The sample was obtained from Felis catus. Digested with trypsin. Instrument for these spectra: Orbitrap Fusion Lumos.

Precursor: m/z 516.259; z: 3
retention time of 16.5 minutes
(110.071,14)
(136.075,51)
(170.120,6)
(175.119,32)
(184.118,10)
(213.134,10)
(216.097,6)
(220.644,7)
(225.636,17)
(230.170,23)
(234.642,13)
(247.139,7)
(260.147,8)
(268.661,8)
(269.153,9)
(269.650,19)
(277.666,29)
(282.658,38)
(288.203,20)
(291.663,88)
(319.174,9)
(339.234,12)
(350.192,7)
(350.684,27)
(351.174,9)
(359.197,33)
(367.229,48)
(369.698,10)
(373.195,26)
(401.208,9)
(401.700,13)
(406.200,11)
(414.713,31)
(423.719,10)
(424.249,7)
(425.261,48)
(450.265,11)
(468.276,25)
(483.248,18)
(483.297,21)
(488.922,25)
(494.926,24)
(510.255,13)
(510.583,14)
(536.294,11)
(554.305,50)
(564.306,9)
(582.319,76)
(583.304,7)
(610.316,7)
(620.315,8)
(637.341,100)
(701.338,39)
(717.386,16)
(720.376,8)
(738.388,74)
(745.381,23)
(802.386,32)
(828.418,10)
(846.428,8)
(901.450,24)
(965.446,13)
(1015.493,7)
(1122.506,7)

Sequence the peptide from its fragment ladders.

In neutral form, the 3+ precursor at m/z 516.259 has a mass of 1545.755 Da.

With water plus a proton (19.018) as the starting point, the y ladder from the C-terminus reads:
y1 175.119: +156.101 = R
y2 288.203: +113.084 = L/I
y3 425.261: +137.058 = H
y4 554.305: +129.044 = E
y5 701.338: +147.033 = M(+15.99)
y6 802.386: +101.048 = T
y7 965.446: +163.060 = Y
Between the last y ion and the whole peptide (MH+): 581.32 = a gap of unknown composition

b series, read from the N-terminus, beginning at a proton (1.007):
b1 367.229: +366.222 = H with the terminal +229.16
b2 468.276: +101.047 = T
b3 582.319: +114.043 = N
b4 745.381: +163.062 = Y
b5 846.428: +101.047 = T
b7 1122.506: +276.078 = tentatively E + M(+15.99), order unknown
Last b -> MH+ - H2O (whole peptide): 406.25 = a gap of unknown composition

The matched peptide reads (+229.16)-HTNYTM(+15.99)EHIR and has a calculated mass of 1545.756 Da. Note that the steps do not separate L from I.

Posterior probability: 99%
What each peak is:
imm(H)	110.071
imm(Y)	136.075
y1+	175.119
b1++	184.118
y3++	213.134
internal-TN	216.097
b2-H2O++	225.636
tag ion	230.170
b2++	234.642
b3-H2O++	282.658
y2+	288.203
b3++	291.663
y5-CH4SO++	319.174
a1+	339.234
y5++	351.174
b1+	367.229
y6-CH4SO++	369.698
b4++	373.195
y6++	401.700
b5-H2O++	414.713
b5++	423.719
y3+	425.261
b2-H2O+	450.265
b2+	468.276
prec-CH4SO+++	494.926
prec-H2O+++	510.255
prec-NH3+++	510.583
y4-H2O+	536.294
y4+	554.305
b3-H2O+	564.306
b3+	582.319
y5-CH4SO+	637.341
y5+	701.338
a4+	717.386
y6-CH4SO+	738.388
b4+	745.381
y6+	802.386
b5-H2O+	828.418
b5+	846.428
y7-CH4SO+	901.450
y7+	965.446
y8-CH4SO+	1015.493
b7+	1122.506